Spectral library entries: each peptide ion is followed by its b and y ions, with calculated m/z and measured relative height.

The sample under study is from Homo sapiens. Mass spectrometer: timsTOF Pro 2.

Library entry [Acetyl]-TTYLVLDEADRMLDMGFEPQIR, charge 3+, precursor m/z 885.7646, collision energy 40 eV
288.203=9 (y2)
395.216=100 (y6^2)
489.247=38 (y8^2)
513.314=92 (y4)
642.357=81 (y5)
789.425=83 (y6)
804.387=18 (y13^2)
839.903=24 (b14^2)
839.906=25 (y14^2)
846.447=48 (y7)
848.440=23 (b7)
904.427=40 (y15^2)
905.424=58 (b15^2)
961.940=35 (y16^2)
977.483=32 (b8)
977.487=60 (y8)
1018.482=54 (y17^2)
1068.017=20 (y18^2)
1092.514=69 (y9)
1124.559=38 (y19^2)
1205.598=20 (y10)
1678.799=10 (y14)

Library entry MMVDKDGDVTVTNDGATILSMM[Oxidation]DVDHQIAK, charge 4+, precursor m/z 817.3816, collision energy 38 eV
362.157=39 (b3)
459.293=42 (y4)
477.184=44 (b4)
496.215=49 (b9^2)
536.758=44 (y9^2)
596.352=26 (y5)
645.794=81 (y11^2)
702.336=40 (y12^2)
703.818=100 (b13^2)
711.378=12 (y6)
720.305=9 (b6)
777.327=40 (b7)
809.402=28 (y14^2)
810.447=22 (y7)
873.432=54 (y16^2)
892.354=32 (b8)
925.474=55 (y8)
930.945=39 (y17^2)
987.967=62 (y18^2)
988.969=39 (b19^2)
991.422=47 (b9)
1038.490=11 (y19^2)
1088.025=37 (y20^2)
1092.470=22 (b10)
1138.548=9 (y21^2)
1188.083=19 (y22^2)
1191.538=23 (b11)
1203.550=30 (y10)
1290.582=19 (y11)
1292.586=20 (b12)
1403.666=24 (y12)

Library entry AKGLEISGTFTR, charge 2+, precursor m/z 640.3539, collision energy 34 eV
257.161=22 (b3)
370.245=19 (b4)
423.235=38 (y3)
499.287=36 (b5)
524.283=28 (y4)
581.304=19 (y5)
612.372=38 (b6)
668.336=65 (y6)
781.420=68 (y7)
910.463=43 (y8)
1004.541=18 (b10)
1023.547=8 (y9)
1080.568=100 (y10)

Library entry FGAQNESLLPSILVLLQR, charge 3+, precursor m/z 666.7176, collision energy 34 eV
303.178=21 (y2)
371.253=43 (y6^2)
404.193=51 (b4)
416.262=15 (y3)
518.236=7 (b5)
519.837=51 (y9^2)
529.346=92 (y4)
628.414=34 (y5)
741.498=18 (y6)
847.394=34 (b8)
854.582=26 (y7)
941.614=14 (y8)
960.479=100 (b9)
1038.667=43 (y9)
1144.563=21 (b11)
1151.751=30 (y10)

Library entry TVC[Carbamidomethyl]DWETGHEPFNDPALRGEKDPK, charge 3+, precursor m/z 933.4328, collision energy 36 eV
244.166=50 (y2)
359.193=18 (y3)
476.181=48 (b4)
555.817=100 (y10^2)
662.260=87 (b5)
670.352=56 (y12^2)
791.303=35 (b6)
856.934=71 (y15^2)
925.463=74 (y16^2)
1215.474=39 (b10)
1220.553=39 (b21^2)
1278.066=40 (b22^2)

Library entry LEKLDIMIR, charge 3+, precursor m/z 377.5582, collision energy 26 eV
288.203=13 (y2)
371.229=61 (b3)
419.243=63 (y3)
532.328=73 (y4)
599.340=30 (b5)
647.354=100 (y5)
760.439=77 (y6)

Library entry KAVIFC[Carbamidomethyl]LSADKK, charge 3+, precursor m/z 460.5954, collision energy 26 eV
274.656=21 (y5^2)
275.208=34 (y2)
280.184=20 (b5^2)
299.208=18 (b3)
390.235=26 (y3)
411.213=7 (y7^2)
412.292=52 (b4)
461.272=47 (y4)
484.747=13 (y8^2)
548.304=100 (y5)
559.360=38 (b5)
661.388=47 (y6)
719.391=21 (b6)
821.419=36 (y7)
832.475=11 (b7)
919.507=9 (b8)
968.487=21 (y8)
1081.571=11 (y9)

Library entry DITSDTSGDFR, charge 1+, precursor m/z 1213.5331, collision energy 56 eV
322.187=100 (y2)
417.198=61 (b4)
633.273=56 (b6)
682.315=12 (y6)
797.342=50 (y7)
985.422=40 (y9)
1098.506=36 (y10)

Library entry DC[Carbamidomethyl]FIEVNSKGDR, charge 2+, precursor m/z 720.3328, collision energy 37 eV
276.065=32 (b2)
290.146=31 (y2)
347.167=56 (y3)
423.133=61 (b3)
475.262=6 (y4)
536.217=38 (b4)
562.294=100 (y5)
665.260=6 (b5)
676.337=75 (y6)
764.328=14 (b6)
775.406=39 (y7)
904.448=26 (y8)
965.403=40 (b8)
1017.532=7 (y9)
1150.520=7 (b10)
1164.601=38 (y10)

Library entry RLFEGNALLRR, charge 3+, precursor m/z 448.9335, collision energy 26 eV
444.304=43 (y3)
464.770=50 (y8^2)
538.304=57 (y9^2)
546.303=88 (b4)
557.388=10 (y4)
585.841=37 (b10^2)
594.846=58 (y10^2)
603.325=13 (b5)
717.368=100 (b6)
788.405=24 (b7)
901.489=27 (b8)
1075.601=38 (y9)